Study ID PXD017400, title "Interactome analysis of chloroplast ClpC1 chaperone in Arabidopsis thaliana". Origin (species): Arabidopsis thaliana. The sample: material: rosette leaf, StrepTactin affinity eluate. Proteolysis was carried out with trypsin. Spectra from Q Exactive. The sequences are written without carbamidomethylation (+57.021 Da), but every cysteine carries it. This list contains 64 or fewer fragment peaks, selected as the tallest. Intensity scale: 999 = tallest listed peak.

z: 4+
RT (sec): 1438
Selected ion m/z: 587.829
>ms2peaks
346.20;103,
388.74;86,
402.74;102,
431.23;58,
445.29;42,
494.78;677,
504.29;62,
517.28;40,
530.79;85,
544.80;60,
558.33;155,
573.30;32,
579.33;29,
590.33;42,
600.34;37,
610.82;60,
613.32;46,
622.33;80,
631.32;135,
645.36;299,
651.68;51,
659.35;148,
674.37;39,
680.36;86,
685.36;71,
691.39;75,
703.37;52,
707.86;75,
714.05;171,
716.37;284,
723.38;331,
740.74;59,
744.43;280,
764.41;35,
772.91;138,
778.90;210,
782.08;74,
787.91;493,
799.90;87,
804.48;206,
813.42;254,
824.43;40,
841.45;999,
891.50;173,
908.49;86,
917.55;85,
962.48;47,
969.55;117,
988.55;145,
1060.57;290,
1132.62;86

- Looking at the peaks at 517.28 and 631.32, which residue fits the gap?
  Observed 114.04, residue mass 114.04, matched to asparagine (N).

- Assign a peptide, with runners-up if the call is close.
  KGPLHGTLINGQYKPLNNLDR
ID confidence: 99%

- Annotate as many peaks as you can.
  * 346.20 = b7²⁺
* 402.74 = b8²⁺
* 517.28 = y4
* 600.34 = b12-NH3²⁺
* 631.32 = y5
* 651.68 = y17³⁺
* 659.35 = y11²⁺
* 674.37 = b7-NH3
* 691.39 = b7
* 707.86 = y12-NH3²⁺
* 716.37 = y12²⁺
* 740.74 = y20³⁺
* 764.41 = y13-NH3²⁺
* 772.91 = y13²⁺
* 804.48 = b8
* 824.43 = y7-NH3
* 841.45 = y7
* 908.49 = y16²⁺
* 917.55 = b9
* 969.55 = y8
* 1132.62 = y9

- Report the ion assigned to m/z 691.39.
  The annotation at m/z 691.39 is b7, which stands for the first 7 residues (KGPLHGT), charge 1+.

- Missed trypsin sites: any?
  Count: 1. Location: after K1.

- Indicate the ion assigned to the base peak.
  The signal at m/z 841.45 is annotated y7: the last 7 residues (PLNNLDR), charge 1+.